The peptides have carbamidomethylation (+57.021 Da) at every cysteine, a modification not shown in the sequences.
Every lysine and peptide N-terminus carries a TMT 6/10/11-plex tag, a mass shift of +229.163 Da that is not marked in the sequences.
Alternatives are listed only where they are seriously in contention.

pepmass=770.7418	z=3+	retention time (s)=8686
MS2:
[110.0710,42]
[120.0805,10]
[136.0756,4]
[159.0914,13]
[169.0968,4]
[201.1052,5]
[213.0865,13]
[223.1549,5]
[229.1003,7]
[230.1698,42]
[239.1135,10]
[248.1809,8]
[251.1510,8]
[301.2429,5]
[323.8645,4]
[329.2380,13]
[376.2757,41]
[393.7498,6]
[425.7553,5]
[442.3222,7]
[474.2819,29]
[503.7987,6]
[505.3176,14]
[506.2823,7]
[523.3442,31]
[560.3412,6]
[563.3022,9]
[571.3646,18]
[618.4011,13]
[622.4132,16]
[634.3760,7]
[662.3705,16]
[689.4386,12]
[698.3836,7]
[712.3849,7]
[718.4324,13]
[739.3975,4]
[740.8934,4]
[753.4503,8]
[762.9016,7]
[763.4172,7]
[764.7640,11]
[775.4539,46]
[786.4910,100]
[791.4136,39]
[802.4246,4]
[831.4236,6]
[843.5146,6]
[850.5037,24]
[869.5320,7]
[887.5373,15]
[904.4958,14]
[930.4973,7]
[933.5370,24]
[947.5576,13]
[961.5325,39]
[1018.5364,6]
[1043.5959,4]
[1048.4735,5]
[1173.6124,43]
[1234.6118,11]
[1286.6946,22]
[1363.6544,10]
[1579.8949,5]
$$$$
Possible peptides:
  FEGVELNTDEPPMVFK, 99%
Formula: C100[13C]8H166N20[15N]2O31S; Mass error: +0.7 ppm; Matched intensity: 41%; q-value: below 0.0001; Protein: Ubiquitin carboxyl-terminal hydrolase (USP14, A0ABI7WMJ3); Location: 94-109
What each peak is:
120.0805: imm. F
230.1698: intact tag
376.2757: y1
425.7553: y5^2
474.2819: y6^2
506.2823: b2
523.3442: y2
563.3022: b3
622.4132: y3
634.3760: a4
662.3705: b4
753.4503: y4
763.4172: a5
791.4136: b5
850.5037: y5
904.4958: b6
947.5576: y6
1018.5364: b7
1173.6124: y8-H2O
1234.6118: b9
1363.6544: b10

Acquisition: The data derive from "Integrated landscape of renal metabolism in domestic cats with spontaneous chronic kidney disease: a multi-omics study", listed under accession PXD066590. Sample source (organism): Felis catus. Experimental condition: material: kidney medulla. The digest was prepared with trypsin. The instrument was Orbitrap Fusion Lumos.